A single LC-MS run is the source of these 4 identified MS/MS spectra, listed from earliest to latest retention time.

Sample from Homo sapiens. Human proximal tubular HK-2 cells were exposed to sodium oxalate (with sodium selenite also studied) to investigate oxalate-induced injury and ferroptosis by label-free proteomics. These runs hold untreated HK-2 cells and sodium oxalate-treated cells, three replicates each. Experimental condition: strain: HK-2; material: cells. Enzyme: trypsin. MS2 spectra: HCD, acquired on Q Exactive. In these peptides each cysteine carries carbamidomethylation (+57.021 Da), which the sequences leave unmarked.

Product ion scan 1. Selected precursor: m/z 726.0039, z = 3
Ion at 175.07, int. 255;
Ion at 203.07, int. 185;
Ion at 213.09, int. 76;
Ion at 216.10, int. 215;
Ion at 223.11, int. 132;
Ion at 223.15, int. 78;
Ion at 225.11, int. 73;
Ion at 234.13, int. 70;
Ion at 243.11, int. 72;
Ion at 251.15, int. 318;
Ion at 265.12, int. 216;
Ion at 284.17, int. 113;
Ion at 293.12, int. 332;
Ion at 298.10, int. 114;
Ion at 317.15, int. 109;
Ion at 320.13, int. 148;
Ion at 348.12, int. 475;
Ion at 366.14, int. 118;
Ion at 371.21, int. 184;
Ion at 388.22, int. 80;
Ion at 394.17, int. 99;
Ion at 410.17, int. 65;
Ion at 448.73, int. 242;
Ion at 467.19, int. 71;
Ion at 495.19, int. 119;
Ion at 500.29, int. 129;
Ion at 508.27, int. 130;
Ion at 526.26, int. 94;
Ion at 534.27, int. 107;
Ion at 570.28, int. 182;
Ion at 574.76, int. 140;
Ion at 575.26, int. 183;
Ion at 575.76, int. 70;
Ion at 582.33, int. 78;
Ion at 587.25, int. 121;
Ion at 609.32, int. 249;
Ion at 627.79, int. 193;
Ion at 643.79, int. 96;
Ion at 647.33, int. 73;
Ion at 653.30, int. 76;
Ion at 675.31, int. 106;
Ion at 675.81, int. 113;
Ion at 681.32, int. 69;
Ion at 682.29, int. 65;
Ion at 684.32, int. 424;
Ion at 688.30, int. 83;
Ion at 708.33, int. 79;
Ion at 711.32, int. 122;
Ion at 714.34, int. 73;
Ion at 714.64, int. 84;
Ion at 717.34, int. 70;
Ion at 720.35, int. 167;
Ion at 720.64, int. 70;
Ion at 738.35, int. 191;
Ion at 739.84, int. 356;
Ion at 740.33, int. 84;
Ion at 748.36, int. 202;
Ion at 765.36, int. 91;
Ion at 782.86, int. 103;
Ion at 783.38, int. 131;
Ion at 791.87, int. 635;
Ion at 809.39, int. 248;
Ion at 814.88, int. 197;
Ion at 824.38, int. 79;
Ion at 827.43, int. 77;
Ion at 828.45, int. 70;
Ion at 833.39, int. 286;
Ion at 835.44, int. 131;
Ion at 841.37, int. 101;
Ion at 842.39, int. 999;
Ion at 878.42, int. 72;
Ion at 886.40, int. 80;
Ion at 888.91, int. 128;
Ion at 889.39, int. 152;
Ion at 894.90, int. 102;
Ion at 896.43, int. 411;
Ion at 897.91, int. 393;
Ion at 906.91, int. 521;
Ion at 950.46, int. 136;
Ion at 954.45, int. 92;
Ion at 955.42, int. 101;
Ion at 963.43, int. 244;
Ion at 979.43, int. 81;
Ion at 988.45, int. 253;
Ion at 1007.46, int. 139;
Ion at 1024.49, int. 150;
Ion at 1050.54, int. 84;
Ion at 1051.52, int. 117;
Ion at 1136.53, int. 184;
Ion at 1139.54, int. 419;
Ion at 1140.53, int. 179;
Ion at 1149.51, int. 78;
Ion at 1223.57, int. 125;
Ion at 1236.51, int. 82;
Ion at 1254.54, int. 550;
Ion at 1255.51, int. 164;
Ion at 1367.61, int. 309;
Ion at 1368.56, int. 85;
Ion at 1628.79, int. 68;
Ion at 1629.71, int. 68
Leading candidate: LHHCPGNHSWDSTISGSQR
Assignment confidence: 90%
Not ruled out: none found
Mods: only the fixed ones
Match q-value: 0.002
Protein: Receptor-interacting serine/threonine-protein kinase 2 (RIPK2, O43353)
Fragment ions: b6-H2O = 684.32, b2 = 251.15, y17^2 = 963.43, y15^2 = 814.88, y10 = 1136.53, y9 = 950.46, y8 = 835.44, y11 = 1223.57, y5 = 534.27, y16^2 = 894.90, y18^3 = 688.30, y16-NH3^2 = 886.40, b3 = 388.22, a2 = 223.15
Likely co-fragmented peptide: DSYETSQLDDQSAETHSHK (3+), giving b2 = 203.07, y2 = 284.17, y3 = 371.21, y5 = 609.32, y7 = 809.39, y8 = 896.43, y9 = 1024.49, y11 = 1254.54

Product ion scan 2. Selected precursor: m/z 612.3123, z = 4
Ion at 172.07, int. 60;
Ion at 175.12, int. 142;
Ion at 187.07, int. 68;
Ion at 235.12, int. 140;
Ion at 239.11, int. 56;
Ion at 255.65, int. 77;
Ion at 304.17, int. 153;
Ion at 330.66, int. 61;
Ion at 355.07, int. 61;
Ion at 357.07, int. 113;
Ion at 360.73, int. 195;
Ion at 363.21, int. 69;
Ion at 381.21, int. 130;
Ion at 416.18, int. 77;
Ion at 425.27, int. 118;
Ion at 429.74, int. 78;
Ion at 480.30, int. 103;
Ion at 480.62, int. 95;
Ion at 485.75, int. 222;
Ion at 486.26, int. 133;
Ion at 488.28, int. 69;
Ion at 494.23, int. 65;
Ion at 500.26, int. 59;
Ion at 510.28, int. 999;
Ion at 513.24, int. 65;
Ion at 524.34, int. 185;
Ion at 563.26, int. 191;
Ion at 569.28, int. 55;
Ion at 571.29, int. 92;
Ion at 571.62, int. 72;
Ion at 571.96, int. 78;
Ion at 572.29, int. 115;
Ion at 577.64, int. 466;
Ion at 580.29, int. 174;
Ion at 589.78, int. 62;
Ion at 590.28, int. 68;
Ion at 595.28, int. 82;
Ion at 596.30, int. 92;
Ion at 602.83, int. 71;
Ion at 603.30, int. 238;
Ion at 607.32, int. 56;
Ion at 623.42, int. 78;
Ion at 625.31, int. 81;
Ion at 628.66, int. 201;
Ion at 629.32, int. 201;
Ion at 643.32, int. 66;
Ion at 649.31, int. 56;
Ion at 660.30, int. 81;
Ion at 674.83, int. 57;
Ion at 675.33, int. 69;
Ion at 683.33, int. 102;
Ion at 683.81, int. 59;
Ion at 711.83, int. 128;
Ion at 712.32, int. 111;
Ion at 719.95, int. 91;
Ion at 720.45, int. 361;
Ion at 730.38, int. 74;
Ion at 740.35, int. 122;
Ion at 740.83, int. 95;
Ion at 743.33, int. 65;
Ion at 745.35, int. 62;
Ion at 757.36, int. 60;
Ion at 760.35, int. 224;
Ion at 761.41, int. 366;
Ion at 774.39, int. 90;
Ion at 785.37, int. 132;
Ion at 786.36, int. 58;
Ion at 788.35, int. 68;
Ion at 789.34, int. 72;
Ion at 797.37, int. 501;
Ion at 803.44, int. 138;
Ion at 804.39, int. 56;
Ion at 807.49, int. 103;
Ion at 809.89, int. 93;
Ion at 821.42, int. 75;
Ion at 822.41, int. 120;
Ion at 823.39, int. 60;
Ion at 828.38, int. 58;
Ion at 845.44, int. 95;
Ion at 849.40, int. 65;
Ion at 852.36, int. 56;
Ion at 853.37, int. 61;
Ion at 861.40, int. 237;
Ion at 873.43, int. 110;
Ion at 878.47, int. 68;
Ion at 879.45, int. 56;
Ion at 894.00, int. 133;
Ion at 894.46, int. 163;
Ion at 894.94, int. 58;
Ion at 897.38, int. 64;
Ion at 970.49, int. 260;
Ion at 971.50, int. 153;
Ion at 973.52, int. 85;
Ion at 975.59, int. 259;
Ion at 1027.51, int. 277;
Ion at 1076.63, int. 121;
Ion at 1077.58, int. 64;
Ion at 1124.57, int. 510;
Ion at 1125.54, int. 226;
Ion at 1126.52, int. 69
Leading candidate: GDKDFPPAAAQVAHQKPHASMDK
Assignment confidence: 90%
Not ruled out: none found
Mods: none
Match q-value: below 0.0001
Protein: Death-associated protein 1 (DAP, P51397)
Fragment ions: b20^2 = 1027.51, y18^3 = 628.66, b5 = 563.26, y7 = 785.37, b16-H2O^2 = 822.41, y16^2 = 845.44, y17^3 = 596.30, y14^2 = 774.39, y11^2 = 625.31, b6 = 660.30, b4 = 416.18, b12-H2O^2 = 590.28, y10^2 = 589.78, b6^2 = 330.66, b7 = 757.36, b8 = 828.38

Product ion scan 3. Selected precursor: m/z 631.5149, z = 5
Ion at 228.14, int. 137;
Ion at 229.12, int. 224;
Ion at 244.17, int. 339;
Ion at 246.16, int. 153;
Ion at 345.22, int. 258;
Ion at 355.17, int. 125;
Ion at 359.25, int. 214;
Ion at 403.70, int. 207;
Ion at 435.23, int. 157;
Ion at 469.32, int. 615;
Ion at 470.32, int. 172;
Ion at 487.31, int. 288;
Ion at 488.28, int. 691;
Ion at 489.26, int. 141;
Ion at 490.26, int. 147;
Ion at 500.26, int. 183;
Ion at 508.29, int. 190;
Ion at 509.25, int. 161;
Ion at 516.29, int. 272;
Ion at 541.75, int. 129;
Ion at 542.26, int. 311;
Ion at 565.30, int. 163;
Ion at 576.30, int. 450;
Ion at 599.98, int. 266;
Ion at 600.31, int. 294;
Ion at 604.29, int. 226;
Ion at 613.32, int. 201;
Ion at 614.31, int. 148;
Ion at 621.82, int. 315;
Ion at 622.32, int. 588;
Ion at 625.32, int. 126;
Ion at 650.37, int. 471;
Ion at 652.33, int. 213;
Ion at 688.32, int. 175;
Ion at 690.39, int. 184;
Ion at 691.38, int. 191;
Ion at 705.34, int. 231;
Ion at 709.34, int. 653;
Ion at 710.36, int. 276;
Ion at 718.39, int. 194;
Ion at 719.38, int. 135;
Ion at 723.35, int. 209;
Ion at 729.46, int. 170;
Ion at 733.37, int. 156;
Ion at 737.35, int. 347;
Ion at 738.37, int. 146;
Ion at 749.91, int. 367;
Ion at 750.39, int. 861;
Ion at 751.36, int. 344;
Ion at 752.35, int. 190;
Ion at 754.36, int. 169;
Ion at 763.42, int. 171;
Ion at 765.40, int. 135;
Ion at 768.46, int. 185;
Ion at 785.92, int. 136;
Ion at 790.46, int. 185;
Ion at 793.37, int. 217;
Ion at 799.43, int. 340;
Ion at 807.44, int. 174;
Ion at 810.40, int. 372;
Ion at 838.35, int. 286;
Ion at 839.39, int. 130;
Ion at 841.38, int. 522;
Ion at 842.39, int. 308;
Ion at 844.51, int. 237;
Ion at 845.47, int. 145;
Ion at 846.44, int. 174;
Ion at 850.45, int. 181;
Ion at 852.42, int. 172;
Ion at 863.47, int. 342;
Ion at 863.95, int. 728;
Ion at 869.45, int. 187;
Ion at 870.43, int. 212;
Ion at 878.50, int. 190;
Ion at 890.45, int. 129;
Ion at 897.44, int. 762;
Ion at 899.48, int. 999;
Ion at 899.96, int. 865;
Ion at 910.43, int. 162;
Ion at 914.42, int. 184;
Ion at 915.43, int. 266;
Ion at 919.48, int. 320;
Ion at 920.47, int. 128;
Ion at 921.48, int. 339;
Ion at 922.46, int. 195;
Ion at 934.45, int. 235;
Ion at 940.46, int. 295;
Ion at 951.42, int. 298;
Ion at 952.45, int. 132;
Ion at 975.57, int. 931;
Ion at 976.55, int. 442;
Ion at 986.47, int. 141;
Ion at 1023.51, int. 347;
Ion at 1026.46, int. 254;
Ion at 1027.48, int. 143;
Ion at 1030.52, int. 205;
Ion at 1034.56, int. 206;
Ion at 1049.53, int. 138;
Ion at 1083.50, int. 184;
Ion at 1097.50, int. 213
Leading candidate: VQHLALHAFHNTEVEAMQAESCYQLAR
Assignment confidence: 90%
Not ruled out: none found
Mods: only the fixed ones
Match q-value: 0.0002
Protein: RNA polymerase-associated protein CTR9 homolog (CTR9, Q6PD62)
Fragment ions: y7 = 897.44, b15^2 = 863.95, y5 = 650.37, b15^3 = 576.30, y6 = 810.40, b14^2 = 799.43, y4 = 487.31, b16^3 = 599.98, y10-H2O^2 = 604.29, y6-NH3 = 793.37, y3 = 359.25, b13^3 = 500.26, y2 = 246.16, b2 = 228.14
Likely co-fragmented peptide: GHDLNEDGLVSWEEYK (3+), giving b8 = 838.35, y6 = 841.38, y7 = 940.46, b9 = 951.42

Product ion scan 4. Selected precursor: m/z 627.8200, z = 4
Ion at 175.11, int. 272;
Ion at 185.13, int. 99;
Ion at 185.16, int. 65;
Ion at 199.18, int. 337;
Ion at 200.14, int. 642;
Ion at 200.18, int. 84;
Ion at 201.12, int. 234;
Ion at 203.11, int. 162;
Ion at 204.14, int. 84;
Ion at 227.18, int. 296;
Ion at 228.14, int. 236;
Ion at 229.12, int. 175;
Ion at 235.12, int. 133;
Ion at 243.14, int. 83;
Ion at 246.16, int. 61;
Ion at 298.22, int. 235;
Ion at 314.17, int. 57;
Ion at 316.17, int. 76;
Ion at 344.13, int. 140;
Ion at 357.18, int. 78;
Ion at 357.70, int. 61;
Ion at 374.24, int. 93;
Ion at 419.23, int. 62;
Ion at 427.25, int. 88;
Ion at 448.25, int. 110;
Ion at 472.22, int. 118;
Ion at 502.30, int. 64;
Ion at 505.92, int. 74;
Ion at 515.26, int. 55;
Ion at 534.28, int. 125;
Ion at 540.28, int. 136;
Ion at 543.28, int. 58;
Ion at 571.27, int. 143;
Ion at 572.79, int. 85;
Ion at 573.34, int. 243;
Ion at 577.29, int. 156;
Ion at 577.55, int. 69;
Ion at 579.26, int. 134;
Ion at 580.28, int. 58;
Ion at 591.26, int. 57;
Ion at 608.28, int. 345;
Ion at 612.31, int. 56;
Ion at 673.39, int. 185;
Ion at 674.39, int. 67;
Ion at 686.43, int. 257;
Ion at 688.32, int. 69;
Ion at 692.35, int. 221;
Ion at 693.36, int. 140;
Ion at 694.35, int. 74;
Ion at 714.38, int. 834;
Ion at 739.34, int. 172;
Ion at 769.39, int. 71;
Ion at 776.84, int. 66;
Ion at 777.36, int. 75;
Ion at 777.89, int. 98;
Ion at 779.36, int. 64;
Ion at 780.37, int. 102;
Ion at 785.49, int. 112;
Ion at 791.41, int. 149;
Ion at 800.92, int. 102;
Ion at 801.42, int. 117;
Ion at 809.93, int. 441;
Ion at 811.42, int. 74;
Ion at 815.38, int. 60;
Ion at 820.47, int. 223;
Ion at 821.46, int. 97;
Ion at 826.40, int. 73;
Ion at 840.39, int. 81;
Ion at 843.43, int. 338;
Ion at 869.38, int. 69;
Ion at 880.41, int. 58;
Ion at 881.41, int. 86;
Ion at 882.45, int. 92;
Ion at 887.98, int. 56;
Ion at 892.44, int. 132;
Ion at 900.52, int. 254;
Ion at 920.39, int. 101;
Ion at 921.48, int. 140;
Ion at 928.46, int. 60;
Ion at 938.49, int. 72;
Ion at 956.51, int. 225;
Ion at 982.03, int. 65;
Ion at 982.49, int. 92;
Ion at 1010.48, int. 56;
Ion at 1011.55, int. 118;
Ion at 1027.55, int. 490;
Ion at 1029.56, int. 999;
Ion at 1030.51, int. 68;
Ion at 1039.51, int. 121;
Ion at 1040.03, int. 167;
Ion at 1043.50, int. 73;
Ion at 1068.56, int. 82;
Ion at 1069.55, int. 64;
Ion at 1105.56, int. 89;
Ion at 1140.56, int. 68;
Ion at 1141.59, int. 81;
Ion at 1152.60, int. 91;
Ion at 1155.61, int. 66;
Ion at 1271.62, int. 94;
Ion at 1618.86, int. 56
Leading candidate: TTPMDSTGVPHILEHTVLCGSQK
Assignment confidence: 99%
Not ruled out: none found
Mods: only the fixed ones
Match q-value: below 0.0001
Protein: Presequence protease, mitochondrial (PITRM1, Q5JRX3)
Fragment ions: y14^2 = 809.93, a2 = 175.11, b18-H2O^2 = 956.51, y6 = 692.35, b2 = 203.11, y21^4 = 577.29, y7 = 791.41, y10-NH3^2 = 571.27, y19^3 = 693.36, y14^3 = 540.28, y5 = 579.26, y8 = 892.44, y19^2 = 1039.51, y14-NH3^2 = 801.42, y14-H2O^2 = 800.92, y11 = 1271.62, y17^2 = 938.49, y21^3 = 769.39, y21^4 13C = 577.55, y10-H2O = 1140.56, y19-H2O^2 = 1030.51, y18^2 = 982.03, y4 = 419.23, y16^2 = 887.98, y14 = 1618.86, y9^2 = 515.26